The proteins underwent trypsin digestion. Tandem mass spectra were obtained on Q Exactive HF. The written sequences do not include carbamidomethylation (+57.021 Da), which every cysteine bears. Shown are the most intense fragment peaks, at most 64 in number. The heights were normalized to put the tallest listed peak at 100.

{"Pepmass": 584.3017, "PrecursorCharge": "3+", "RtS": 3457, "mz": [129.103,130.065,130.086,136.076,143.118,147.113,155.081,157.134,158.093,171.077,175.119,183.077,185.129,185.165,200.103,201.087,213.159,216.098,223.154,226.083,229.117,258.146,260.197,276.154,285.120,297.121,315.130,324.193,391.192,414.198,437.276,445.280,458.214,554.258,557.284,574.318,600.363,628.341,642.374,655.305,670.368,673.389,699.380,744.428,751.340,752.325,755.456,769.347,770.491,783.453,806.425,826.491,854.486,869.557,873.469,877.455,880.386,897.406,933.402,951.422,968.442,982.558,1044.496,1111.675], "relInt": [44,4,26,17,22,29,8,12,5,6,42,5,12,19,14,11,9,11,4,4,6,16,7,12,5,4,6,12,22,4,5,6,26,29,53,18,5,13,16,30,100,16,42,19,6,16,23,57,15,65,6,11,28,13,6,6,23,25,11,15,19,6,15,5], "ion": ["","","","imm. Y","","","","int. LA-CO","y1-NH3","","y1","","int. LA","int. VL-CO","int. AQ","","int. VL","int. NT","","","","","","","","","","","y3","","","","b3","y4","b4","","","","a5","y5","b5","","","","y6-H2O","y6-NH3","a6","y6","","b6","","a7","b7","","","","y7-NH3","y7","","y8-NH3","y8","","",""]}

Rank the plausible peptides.
RWDVLLAQNTYSER (prob. 99%)
Further peaks fit a co-eluting peptide: KSALFNSGAEAVENAIK (3+), giving y1 = 147.113; y2 = 260.197; y4 = 445.280; y5 = 574.318; y6 = 673.389; y7 = 744.428; y8 = 873.469